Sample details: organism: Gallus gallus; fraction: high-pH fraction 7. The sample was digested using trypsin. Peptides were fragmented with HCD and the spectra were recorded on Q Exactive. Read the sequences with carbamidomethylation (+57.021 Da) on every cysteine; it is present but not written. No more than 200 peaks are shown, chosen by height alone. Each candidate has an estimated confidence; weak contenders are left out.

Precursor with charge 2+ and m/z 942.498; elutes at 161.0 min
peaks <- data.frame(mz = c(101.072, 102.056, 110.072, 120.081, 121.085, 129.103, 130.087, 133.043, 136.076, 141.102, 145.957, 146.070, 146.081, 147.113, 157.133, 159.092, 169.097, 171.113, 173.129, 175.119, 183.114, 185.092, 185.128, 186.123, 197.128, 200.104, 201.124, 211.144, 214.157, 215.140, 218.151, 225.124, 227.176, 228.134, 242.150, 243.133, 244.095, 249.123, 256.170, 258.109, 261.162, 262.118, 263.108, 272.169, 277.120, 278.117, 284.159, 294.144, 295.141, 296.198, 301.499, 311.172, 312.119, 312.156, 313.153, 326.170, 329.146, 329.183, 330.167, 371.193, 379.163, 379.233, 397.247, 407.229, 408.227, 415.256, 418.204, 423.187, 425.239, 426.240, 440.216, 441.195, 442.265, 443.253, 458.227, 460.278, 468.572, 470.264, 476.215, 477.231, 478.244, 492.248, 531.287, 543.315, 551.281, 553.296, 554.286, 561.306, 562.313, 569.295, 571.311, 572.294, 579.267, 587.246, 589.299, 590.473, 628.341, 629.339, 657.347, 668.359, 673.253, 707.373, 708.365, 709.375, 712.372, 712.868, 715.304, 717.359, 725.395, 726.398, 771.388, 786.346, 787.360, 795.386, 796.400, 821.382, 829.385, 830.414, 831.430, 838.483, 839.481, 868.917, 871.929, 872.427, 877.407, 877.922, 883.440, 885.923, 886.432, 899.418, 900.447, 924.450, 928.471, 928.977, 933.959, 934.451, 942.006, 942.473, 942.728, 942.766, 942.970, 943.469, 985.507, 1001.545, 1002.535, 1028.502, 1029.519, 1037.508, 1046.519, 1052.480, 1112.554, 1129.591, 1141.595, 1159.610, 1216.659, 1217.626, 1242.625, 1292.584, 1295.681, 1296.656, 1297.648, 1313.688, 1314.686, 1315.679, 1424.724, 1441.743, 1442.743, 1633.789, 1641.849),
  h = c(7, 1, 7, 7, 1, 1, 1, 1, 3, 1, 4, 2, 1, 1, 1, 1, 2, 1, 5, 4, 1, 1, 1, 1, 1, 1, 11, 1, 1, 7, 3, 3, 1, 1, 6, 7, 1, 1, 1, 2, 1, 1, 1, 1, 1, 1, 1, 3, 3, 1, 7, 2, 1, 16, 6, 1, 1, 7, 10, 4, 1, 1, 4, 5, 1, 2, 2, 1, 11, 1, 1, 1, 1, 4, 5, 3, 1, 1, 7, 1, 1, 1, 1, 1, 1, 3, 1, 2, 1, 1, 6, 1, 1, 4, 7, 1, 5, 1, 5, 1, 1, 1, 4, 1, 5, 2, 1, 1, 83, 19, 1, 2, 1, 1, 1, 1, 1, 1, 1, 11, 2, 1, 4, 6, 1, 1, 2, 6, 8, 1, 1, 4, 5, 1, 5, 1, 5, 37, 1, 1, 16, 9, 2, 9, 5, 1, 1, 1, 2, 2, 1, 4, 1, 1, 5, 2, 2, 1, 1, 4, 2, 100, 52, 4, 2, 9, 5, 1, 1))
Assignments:
  101.072 immonium Q
  102.056 a1
  136.076 immonium Y
  173.129 int LS-CO
  175.119 y1
  183.114 int LS-H2O
  185.092 int PS
  201.124 int LS
  211.144 int LP
  214.157 int LQ-CO
  215.140 a2
  225.124 b2-H2O
  228.134 int LN
  242.150 int LQ
  243.133 b2
  244.095 int NE
  295.141 int QPS-H2O
  311.172 int SLQ-H2O
  312.156 b3-H2O
  313.153 int QPS
  329.183 int SLQ
  330.167 b3
  379.163 int SQY
  415.256 a4
  418.204 y3
  425.239 b4-H2O
  426.240 b4-H2O isotope
  442.265 int LSLQ
  443.253 b4
  476.215 int PSQY
  492.248 int SQYL
  531.287 y4
  543.315 a5
  551.281 int PPLNE
  553.296 b5-H2O
  554.286 b5-NH3
  571.311 b5
  589.299 int PSQYL
  628.341 y5
  629.339 y5 isotope
  657.347 y11++
  668.359 b6
  708.365 y6-NH3
  712.372 y12-H2O++
  712.868 y12-H2O++ isotope
  725.395 y6
  726.398 y6 isotope
  838.483 y7
  839.481 y7 isotope
  883.440 b8
  1001.545 y8
  1028.502 b9-H2O
  1046.519 b9
  1129.591 y9
  1141.595 b10-H2O
  1159.610 b10
  1295.681 y11-H2O
  1296.656 y11-NH3
  1297.648 y11-NH3 isotope
  1313.688 y11
  1314.686 y11 isotope
  1315.679 y11 2nd isotope
  1424.724 y12-NH3
  1441.743 y12
  1442.743 y12 isotope
  1641.849 y14
First choice: ELSLQPSQYLPPLNER
Chance of being right: 99%
Formula: C84H134N22O27; Explained intensity: 65%; Cleavages seen: 13 of 15; Protein: Myocardin related transcription factor B (MKL2, A0A8V0ZEV2); Protein's organism: Gallus gallus; Measured neutral mass: 1882.981 Da; Order not shown by the fragments: E1-L2, N14-E15